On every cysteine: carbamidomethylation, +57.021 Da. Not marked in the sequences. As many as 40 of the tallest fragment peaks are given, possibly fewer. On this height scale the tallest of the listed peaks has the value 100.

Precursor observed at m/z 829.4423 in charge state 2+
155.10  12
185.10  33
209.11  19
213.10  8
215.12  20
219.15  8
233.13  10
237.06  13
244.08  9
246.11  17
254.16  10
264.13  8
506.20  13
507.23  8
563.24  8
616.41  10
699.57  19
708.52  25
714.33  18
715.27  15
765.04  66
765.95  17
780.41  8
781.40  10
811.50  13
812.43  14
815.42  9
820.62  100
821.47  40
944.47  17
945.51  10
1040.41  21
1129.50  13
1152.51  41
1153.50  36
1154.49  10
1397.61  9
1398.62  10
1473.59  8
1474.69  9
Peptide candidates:
1. ELPR[+10.0083]PVLEGQQSER[+10.0083] (confidence 99%)
Formula: C57[13C]12H116N14[15N]8O24
Theoretical neutral mass: 1656.8698 Da
Mass error: +0.1 ppm
Intensity explained: 59%
Cleavages seen: 7 of 13
Observed mass: 1656.870 Da
Stretches of unproven order: P3-R4, P5-L7, G9-Q10, Q11-E13
Fragment ions: y1 185.10, a2 215.12, b4 506.20, y12(2+) 708.52, y6 714.33, y13(2+) 765.04, b7 815.42, p-H2O(2+) 820.62, b8 944.47, b8 M+1 945.51, b10 1129.50, y10 1152.51, y10 M+1 1153.50, y12-H2O 1397.61, y12-NH3 1398.62, b13 1473.59, b13 M+1 1474.69

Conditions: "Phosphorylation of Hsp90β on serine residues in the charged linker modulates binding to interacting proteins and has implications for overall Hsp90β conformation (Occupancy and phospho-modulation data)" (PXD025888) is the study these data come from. Sampled organism(s): Homo sapiens. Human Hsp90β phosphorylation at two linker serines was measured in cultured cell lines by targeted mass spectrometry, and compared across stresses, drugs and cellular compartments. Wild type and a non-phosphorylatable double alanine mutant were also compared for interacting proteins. The measurements were made on Orbitrap Fusion. Fragment tolerance: 0.5 m/z.